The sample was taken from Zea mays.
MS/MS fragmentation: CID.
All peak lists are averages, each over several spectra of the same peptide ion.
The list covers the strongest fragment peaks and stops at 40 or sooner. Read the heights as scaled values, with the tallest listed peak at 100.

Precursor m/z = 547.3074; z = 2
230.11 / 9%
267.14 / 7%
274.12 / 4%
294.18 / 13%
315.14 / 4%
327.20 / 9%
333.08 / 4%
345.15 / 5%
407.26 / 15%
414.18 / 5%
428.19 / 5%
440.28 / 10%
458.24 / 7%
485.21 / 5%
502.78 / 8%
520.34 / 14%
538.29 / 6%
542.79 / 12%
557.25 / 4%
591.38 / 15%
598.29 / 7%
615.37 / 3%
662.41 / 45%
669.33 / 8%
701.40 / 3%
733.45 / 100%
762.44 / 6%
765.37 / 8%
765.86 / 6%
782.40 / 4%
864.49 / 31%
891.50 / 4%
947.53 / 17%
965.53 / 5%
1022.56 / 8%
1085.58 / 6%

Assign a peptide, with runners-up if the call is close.
AGTMAAALIFK
How sure: 0.99

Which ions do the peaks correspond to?
733.45,y7
662.41,y6
864.49,y8
591.38,y5
407.26,y3
520.34,y4
294.18,y2
230.11,b3
327.20,internal AAAL
669.33,b8-H2O
1022.56,y10
502.78,y10-H2O^2
538.29,parent-H2O^2
485.21,b6-H2O
965.53,y9
345.15,internal MAAA
414.18,b5-H2O
782.40,b9-H2O
274.12,internal MAA

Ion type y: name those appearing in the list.
y2, y3, y4, y5, y6, y7, y8, y9 and y10.